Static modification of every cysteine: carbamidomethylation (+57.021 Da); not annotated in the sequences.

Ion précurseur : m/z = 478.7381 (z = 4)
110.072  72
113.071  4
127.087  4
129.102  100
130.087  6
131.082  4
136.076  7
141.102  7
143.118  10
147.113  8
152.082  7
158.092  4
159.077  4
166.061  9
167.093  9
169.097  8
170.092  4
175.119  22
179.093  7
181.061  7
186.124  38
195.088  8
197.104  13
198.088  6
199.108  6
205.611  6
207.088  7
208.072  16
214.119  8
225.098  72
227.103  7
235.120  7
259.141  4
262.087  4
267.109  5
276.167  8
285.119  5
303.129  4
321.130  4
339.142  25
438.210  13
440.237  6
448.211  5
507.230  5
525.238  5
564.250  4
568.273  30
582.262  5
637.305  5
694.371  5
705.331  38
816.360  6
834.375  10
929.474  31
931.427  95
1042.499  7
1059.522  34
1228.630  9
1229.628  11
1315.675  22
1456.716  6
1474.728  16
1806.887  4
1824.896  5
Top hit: SHNVSGTGIKPEHEYTR (prob. 0.99)
Modified residues: none | Residues whose order the peaks leave open: G8-I9, E14-Y15
Assigned peaks:
imm(H)	110.072
int GT-CO	131.082
imm(Y)	136.076
y1-NH3	158.092
int GT	159.077
y1	175.119
int NV-CO	186.124
a2	197.104
int PE-CO	199.108
b2-H2O	207.088
int NV	214.119
b2	225.098
int PE	227.103
y2-NH3	259.141
int EH	267.109
y2	276.167
int SGTG	303.129
b3-H2O	321.130
b3	339.142
b4	438.210
b5-H2O	507.230
b5	525.238
b6-H2O	564.250
y4	568.273
b6	582.262
y5	705.331
y6-H2O	816.360
y6	834.375
y7	931.427
y8-NH3	1042.499
y8	1059.522
y10	1229.628
y13-H2O	1456.716
y13	1474.728
y16-H2O	1806.887
y16	1824.896

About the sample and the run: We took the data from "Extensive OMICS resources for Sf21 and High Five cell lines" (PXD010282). Organisms in this study: Spodoptera frugiperda and Trichoplusia ni. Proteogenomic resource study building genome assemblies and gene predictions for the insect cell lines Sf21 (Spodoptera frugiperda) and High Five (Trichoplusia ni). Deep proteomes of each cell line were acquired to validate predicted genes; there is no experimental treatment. Proteins were proteolysed with trypsin. Fragment m/z values are singly charged equivalents where a charge could be assigned, and as recorded otherwise.